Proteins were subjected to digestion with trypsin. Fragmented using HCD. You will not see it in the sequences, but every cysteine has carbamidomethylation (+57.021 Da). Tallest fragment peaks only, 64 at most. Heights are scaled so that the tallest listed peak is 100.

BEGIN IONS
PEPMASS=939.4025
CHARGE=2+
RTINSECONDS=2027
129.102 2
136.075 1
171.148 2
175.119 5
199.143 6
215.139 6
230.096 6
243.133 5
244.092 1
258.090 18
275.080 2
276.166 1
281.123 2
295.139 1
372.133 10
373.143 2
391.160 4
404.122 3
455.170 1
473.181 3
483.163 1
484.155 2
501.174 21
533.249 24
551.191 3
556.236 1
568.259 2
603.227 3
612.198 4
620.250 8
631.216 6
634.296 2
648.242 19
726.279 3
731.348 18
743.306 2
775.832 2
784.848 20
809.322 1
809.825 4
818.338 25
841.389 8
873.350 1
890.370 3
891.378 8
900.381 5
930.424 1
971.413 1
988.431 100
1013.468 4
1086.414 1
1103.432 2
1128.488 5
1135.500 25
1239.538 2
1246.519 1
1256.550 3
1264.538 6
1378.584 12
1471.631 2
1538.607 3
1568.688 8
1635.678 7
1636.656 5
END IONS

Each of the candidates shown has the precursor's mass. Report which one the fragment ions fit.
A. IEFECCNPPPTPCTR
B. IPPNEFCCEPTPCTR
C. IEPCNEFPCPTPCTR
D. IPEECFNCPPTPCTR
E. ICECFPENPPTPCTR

Best fit: C
The b and y ions that match come to 8 for A, 5 for B, 17 for C, 8 for D and 5 for E.

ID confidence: 99%
Peak labels:
  988.431 y8
  818.338 y13++
  1135.500 y9
  533.249 y4
  501.174 internal-EPCN
  648.242 internal-PCNEF
  258.090 internal-PC
  731.348 y6
  1378.584 y11
  372.133 internal-PCN
  891.378 y7
  1635.678 y13
  1264.538 y10
  215.139 a2
  230.096 internal-PC-CO
  243.133 b2
  175.119 y1
  809.825 y13-NH3++
  391.160 internal-NEF
  890.370 b7
  404.122 internal-CNE
  551.191 internal-CNEF
  1538.607 y12
  726.279 b6-NH3
  634.296 y5
  275.080 internal-CN
  743.306 b6
  568.259 y9++
  971.413 y8-NH3
  244.092 internal-NE
  276.166 y2
  873.350 b7-NH3